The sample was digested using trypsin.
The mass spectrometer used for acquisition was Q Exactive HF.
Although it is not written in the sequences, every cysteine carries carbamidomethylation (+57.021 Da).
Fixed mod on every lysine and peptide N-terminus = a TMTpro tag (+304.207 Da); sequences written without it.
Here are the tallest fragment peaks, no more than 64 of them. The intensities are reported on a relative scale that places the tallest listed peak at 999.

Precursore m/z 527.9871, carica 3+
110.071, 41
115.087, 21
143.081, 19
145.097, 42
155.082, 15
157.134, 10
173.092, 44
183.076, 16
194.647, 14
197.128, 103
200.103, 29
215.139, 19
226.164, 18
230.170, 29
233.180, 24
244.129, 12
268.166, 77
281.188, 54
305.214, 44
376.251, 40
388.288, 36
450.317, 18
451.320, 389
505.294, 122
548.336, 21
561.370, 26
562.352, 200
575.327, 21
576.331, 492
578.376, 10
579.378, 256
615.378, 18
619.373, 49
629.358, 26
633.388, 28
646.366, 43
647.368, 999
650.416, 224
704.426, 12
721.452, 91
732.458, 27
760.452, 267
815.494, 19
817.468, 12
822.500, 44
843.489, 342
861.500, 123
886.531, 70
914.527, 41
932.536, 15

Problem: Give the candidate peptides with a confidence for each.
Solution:
#1 AEAALTAAQK [0.99]

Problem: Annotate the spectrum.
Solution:
  647.37 b4
  576.33 b3
  451.32 y1
  843.49 b6-18
  760.45 b5
  579.38 y2
  650.42 y3
  562.35 y2-17
  861.50 b6
  505.29 b2
  197.13 int. LT-18
  721.45 y4
  619.37 a4
  173.09 int. TA
  305.21 intact tag
  822.50 y5
  145.10 int. TA-28
  914.53 b7-18
  376.25 b1
  200.10 int. AQ
  633.39 y3-17
  732.46 a5
  561.37 y2-18
  629.36 b4-18
  115.09 int. AA-28
  548.34 a3
  143.08 int. AA
  215.14 int. LT
  226.16 y1^2
  932.54 b7
  155.08 int. TA-18
  704.43 y4-17
  244.13 int. TAA